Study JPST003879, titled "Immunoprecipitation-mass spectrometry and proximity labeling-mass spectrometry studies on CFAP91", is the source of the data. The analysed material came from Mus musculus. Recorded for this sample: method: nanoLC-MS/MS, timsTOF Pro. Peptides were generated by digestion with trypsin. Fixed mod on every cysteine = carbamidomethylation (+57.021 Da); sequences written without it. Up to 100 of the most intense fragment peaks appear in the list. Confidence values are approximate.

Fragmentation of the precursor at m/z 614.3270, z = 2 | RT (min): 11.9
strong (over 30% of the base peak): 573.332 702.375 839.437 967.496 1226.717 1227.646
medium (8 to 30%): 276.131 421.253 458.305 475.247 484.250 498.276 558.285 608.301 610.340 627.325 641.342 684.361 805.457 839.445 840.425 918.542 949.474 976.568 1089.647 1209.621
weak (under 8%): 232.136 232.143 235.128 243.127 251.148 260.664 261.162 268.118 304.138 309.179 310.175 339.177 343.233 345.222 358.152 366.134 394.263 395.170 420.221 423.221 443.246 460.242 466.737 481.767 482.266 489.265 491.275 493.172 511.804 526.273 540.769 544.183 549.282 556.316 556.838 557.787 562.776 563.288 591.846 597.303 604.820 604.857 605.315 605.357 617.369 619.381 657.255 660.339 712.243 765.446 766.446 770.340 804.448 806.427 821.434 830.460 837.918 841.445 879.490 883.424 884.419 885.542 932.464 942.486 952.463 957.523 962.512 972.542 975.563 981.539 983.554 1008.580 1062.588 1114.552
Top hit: LFQHEDLIGR [99%]
Mods: none; Protein: Piwi-like protein 1 (Piwil1, Q9JMB7); Residues: 151-160; Neutral mass: 1226.639 Da; Stretches of unproven order: G9-R10
Labelled peaks: p at 1227.646, y7 at 839.437, y6 at 702.375, y8 at 967.496, y5 at 573.332, y8-H2O at 949.474, y4 at 458.305, y6-H2O at 684.361, y8++ at 484.250, y8-H2O++ at 475.247, a4 at 498.276, b6 at 770.340, y7++ at 420.221, b4 at 526.273, y9++ at 557.787, p-H2O++ at 605.315, y3 at 345.222, y5-NH3 at 556.316, y9-NH3++ at 549.282, b7 at 883.424, y7-H2O at 821.434, y9 at 1114.552, y2 at 232.143, b2 at 261.162